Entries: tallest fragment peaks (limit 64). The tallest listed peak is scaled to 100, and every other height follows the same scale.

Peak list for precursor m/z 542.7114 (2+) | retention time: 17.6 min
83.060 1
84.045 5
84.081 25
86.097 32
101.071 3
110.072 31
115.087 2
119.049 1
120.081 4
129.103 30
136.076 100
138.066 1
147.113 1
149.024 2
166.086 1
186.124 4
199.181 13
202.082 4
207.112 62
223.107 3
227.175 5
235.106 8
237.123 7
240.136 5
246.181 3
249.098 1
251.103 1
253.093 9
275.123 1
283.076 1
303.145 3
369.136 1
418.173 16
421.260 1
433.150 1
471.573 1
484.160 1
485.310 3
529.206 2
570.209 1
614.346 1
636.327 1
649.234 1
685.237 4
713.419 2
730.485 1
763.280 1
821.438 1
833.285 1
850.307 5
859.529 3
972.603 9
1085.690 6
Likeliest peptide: AYSNCQHDF
Confidence in the match: high
Elemental formula: C46H61N13O16S
Monoisotopic mass: 1083.4080 Da
Precursor error: +0.2 ppm
Backbone bonds with an ion: 5 of 8
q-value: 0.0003
Protein match: MICOS complex subunit MIC10 (MICOS10, Q5TGZ0)
Protein's organism: Homo sapiens
Measured neutral mass: 1083.408 Da
Order taken from the database: A1-Y2, C5-Q6, H7-D8
Peak identities:
83.060 1 unassigned
84.045 5 Q-NH3 immonium
84.081 25 unassigned
86.097 32 unassigned
101.071 3 Q immonium
110.072 31 H immonium
115.087 2 unassigned
119.049 1 unassigned
120.081 4 F immonium
129.103 30 unassigned
136.076 100 Y immonium
138.066 1 unassigned
147.113 1 unassigned
149.024 2 unassigned
166.086 1 y1
186.124 4 unassigned
199.181 13 unassigned
202.082 4 int SN
207.112 62 a2
223.107 3 int YS-CO
227.175 5 unassigned
235.106 8 b2
237.123 7 unassigned
240.136 5 unassigned
246.181 3 unassigned
249.098 1 unassigned
251.103 1 int YS
253.093 9 int HD
275.123 1 unassigned
283.076 1 unassigned
303.145 3 unassigned
369.136 1 unassigned
418.173 16 y3
421.260 1 unassigned
433.150 1 int SNCQ
471.573 1 unassigned
484.160 1 int CQHD
485.310 3 unassigned
529.206 2 y4-NH3
570.209 1 unassigned
614.346 1 unassigned
636.327 1 unassigned
649.234 1 y5
685.237 4 unassigned
713.419 2 unassigned
730.485 1 unassigned
763.280 1 y6
821.438 1 unassigned
833.285 1 y7-NH3
850.307 5 y7
859.529 3 unassigned
972.603 9 unassigned
1085.690 6 unassigned

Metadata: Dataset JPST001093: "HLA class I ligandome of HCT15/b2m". Origin (species): Homo sapiens. The peptides went into the measurement without being digested by a protease. Measured on Q Exactive.